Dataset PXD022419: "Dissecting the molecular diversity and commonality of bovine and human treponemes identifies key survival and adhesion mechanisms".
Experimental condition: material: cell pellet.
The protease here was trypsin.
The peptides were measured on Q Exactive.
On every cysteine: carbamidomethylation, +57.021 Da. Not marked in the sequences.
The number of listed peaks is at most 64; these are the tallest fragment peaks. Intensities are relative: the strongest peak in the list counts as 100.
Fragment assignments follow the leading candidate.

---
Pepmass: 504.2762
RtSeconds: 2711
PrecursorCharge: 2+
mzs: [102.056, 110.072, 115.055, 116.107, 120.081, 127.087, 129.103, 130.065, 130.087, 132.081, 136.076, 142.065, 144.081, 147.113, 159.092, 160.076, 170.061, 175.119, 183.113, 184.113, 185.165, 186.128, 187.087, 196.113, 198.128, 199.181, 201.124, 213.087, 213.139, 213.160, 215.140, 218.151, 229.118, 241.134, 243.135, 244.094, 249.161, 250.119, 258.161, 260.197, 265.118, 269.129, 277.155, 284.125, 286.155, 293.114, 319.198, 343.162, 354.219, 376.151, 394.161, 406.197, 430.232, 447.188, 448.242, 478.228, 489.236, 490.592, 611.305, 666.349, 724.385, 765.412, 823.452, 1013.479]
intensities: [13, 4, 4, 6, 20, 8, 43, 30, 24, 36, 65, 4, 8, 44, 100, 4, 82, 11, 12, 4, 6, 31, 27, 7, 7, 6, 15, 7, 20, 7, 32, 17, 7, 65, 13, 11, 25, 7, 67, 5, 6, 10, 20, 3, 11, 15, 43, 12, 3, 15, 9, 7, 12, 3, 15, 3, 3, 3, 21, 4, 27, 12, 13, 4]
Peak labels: 147.113 [y1 +K], 260.197 [y2 +L], 666.349 [y5 +ENY], 765.412 [y6 +V], 243.135 [b2 +LE], 129.103 [y1-H2O], 130.087 [y1-NH3], 215.140 [a2], 102.056 [E immonium], 136.076 [Y immonium]
Peptide call: LEVENYLK - 95%
Modifications: none
Chemical formula: C46H74N10O15
Monoisotopic mass: 1006.5335 Da
Matched intensity: 22%
Bond coverage: 4 of 7
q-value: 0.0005
Source protein: Asparagine synthetase domain-containing protein (HMPREF9195_00274, A0AA87TFI8)
Protein positions: 367-374
Measured neutral mass: 1006.538 Da
Order not fixed by the main ion series: L1-E2, E4-Y6